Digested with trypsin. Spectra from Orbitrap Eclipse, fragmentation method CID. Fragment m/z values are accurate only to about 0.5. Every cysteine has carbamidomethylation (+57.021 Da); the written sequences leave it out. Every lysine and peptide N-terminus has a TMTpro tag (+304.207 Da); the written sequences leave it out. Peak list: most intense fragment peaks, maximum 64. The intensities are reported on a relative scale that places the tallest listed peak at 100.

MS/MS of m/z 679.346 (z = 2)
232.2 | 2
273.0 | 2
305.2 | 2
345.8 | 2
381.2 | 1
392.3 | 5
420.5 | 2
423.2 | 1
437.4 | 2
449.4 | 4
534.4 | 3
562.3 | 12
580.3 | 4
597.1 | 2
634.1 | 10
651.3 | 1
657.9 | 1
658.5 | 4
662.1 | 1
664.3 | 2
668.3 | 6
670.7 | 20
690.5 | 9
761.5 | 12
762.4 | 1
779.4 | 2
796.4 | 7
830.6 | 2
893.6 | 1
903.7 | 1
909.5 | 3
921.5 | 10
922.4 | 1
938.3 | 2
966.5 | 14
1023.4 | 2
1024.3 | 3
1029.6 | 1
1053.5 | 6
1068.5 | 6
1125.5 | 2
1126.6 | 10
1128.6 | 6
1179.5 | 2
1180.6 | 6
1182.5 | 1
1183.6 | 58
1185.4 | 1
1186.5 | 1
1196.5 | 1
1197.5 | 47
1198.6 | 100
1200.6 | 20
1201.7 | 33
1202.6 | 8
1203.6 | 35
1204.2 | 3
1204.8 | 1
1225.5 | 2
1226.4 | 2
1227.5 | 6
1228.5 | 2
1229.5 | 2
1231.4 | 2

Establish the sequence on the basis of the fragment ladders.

The precursor has m/z 679.346 and charge 2+, which gives a neutral mass of 1356.677 Da.

The y-ion series, read from the C-terminus, with a start of 19.018 (water plus a proton):
y(n) 437.4: +418.4 = a gap, not read here
y(n) 668.3: +230.9 = a mass that would fit A + C(+57.02)
y(n) 796.4: +128.1 = Q
y(n) 909.5: +113.1 = L/I
y(n) 966.5: +57.0 = G
Last y ion to whole peptide (MH+): 391.2 = S with the terminal +304.21

b ladder as read from the N-terminus, with a proton (1.007) as the base:
b1 392.3: +391.3 = S with the terminal +304.21
b2 449.4: +57.1 = G
b3 562.3: +112.9 = L/I
b4 690.5: +128.2 = Q
b5 761.5: +71.0 = A
b6 921.5: +160.0 = C(+57.02)
b7 1068.5: +147.0 = F
b8 1183.6: +115.1 = D
Between the last b ion and the whole peptide (MH+ - H2O): 156.1 = R

Peptide: SGIQACFDR | calculated mass: 1356.678 Da. The mass differences alone cannot distinguish L from I.

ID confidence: very strong, 99%
Ions assigned: 437.4: y3+; 668.3: y5+; 796.4: y6+; 909.5: y7+; 966.5: y8+; 392.3: b1+; 449.4: b2+; 562.3: b3+; 690.5: b4+; 761.5: b5+; 921.5: b6+; 1068.5: b7+; 1183.6: b8+; 580.3: y4-NH3+; 779.4: y6-NH3+; 534.4: a3+; 670.7: prec-H2O++; 762.4: b5+ isotope; 922.4: b6+ isotope